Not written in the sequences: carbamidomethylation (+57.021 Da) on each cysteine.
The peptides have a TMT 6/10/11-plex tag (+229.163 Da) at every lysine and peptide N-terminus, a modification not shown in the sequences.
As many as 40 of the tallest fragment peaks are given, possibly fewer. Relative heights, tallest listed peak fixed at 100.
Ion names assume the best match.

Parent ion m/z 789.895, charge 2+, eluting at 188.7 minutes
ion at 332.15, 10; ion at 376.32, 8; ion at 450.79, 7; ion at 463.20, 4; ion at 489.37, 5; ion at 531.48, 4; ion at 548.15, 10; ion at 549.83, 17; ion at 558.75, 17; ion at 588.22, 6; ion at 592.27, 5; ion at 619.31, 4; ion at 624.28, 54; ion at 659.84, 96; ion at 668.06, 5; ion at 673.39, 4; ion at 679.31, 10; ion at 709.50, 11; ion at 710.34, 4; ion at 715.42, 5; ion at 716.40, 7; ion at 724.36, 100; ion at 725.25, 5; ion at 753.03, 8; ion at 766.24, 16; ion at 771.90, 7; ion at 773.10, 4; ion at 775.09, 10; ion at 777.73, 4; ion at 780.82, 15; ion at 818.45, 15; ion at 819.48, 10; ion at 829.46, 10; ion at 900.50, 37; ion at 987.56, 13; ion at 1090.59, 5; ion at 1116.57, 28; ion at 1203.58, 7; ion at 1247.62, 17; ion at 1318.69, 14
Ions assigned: 332.15 y3 +AEL | 463.20 y4 +M | 592.27 y5 +E | 679.31 y6 +S | 588.22 b3 +TQE | 716.40 b4 +Q | 829.46 b5 +L | 900.50 b6 +A | 987.56 b7 +S | 1116.57 b8 +E | 1247.62 b9 +M | 1318.69 b10 +A | 780.82 parent-H2O++
Ranking:
1. TQEQLASEMAEL | very strong
Elemental formula: C63[13C]4H112N15[15N]O25S | Matched intensity: 28% | Backbone bonds with an ion: 8 of 11 | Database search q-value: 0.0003 | Protein's organism: Rattus norvegicus | Measured neutral mass: 1577.775 Da | Residues the ladder does not order: T1-E3, E11-L12

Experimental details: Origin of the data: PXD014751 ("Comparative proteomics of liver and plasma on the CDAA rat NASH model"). The sample is from Rattus norvegicus. The sample: strain: Han Wistar (RjHan:WI); time: 12 weeks on diet; diet: CDAA and CSAA animals mixed in one TMT plex. The digestion used trypsin. Note that the data were acquired on Orbitrap Fusion Lumos with CID fragmentation. Expect fragment mass errors of up to 0.5 m/z.